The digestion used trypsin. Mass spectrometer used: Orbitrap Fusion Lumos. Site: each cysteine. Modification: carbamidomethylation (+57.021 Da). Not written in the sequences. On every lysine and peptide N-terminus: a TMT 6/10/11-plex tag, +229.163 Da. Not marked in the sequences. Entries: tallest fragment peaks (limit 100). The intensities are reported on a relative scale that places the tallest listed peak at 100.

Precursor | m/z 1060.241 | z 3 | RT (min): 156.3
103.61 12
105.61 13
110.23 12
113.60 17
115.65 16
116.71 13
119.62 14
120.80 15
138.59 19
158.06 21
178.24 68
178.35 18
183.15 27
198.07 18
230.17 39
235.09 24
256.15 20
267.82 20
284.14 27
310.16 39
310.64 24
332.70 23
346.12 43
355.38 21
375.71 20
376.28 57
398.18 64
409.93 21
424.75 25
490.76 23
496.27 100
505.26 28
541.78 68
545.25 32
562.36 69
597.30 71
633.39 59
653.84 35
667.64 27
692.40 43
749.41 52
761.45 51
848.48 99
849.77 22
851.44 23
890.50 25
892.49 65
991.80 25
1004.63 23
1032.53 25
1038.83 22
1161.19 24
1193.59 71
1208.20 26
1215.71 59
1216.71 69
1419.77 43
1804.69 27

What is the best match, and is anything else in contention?
* HEPVGVCGQIIPWNFPLLMQAWK [secure]

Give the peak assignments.
y1	376.28
y2	562.36
y3	633.39
y4	761.45
y5	892.49
y8	1215.71
b2	496.27
b4	692.40
b5	749.41
b6	848.48
b6²⁺	424.75
b9	1193.59
b9²⁺	597.30
b10²⁺	653.84
b11	1419.77
int. PW-CO	256.15
int. PW	284.14
int. CGQ	346.12
int. PWN	398.18
int. PWNF	545.25
whole tag	230.17
y8 iso1	1216.71

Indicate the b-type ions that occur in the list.
b2, b4, b5, b6, b9, b10 and b11.

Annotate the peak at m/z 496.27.
The peak at m/z 496.27 belongs to b2, i.e. the first 2 residues (HE), charge 1+.